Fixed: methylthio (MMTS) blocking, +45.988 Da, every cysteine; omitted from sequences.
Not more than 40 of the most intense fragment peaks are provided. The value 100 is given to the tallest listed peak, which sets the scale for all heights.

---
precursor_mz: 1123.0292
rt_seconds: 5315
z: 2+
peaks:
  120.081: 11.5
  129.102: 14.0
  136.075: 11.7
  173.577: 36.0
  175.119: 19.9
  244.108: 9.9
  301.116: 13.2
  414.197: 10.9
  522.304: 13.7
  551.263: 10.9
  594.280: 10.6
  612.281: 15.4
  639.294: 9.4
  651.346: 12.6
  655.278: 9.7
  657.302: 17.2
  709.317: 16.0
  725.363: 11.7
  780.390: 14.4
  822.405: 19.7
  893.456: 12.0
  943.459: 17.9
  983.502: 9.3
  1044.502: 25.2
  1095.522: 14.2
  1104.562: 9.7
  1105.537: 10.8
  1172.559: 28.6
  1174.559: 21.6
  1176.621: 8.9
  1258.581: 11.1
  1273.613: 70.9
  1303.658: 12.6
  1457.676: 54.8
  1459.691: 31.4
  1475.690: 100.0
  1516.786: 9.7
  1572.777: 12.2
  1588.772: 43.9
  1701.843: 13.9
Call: GWGDQLIW(ox)TQTYEEALYR (likely, 75%)
Neutral mass: 2244.044 Da
Ion assignments:
- 175.119: y_1
- 522.304: y_4
- 651.346: y_5
- 780.390: y_6
- 943.459: y_7
- 1044.502: y_8
- 1172.559: y_9
- 1273.613: y_10
- 1475.690: y_11
- 1588.772: y_12
- 1701.843: y_13
- 244.108: b_2
- 657.302: b_6
- 1457.676: y_11-H2O
- 639.294: b_6-H2O
- 301.116: GDQ internal
- 414.197: GDQL internal
- 136.075: imm(Y)

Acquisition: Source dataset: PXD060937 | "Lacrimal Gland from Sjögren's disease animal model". Sample from Mus musculus. Conditions of this sample: material: lacrimal gland; strain: BALB/c; health: healthy control; time: 38 weeks of age; extract: urea lysate, S-Trap tryptic digest. Protein digestion was performed with trypsin. The peptide ions were fragmented by HCD; the mass spectrometer was Orbitrap Fusion ETD.